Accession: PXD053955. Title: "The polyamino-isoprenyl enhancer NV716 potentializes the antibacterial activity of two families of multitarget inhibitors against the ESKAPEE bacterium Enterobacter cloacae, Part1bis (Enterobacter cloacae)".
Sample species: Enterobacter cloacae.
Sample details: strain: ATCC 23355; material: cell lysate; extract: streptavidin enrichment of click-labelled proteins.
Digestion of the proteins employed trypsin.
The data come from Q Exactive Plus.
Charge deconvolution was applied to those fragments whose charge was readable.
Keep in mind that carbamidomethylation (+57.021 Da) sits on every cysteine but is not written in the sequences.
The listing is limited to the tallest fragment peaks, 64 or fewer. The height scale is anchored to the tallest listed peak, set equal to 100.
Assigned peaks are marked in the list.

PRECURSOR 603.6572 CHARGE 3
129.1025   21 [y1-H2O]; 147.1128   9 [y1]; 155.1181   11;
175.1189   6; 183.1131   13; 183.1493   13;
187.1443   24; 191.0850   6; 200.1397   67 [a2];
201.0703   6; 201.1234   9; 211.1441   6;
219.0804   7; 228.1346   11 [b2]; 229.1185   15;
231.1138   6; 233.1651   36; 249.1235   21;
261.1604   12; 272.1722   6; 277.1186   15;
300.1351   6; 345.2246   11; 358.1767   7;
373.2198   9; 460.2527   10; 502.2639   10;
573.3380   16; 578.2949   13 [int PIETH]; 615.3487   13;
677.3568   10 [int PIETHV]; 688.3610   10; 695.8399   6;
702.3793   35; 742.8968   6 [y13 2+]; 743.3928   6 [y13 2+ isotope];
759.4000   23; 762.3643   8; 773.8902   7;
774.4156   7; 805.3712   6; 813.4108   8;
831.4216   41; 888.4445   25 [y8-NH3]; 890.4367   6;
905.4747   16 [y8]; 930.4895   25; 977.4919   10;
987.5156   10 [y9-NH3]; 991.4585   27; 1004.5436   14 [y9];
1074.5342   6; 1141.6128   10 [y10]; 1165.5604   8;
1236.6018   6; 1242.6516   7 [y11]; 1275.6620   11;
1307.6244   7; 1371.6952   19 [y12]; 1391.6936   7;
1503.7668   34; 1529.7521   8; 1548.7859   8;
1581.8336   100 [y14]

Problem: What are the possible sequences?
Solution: NLPIETHVMDLEAAKK (98%)

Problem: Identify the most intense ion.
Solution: m/z 1581.8336 corresponds to y14, i.e. the last 14 residues (PIETHVMDLEAAKK), charge 1+.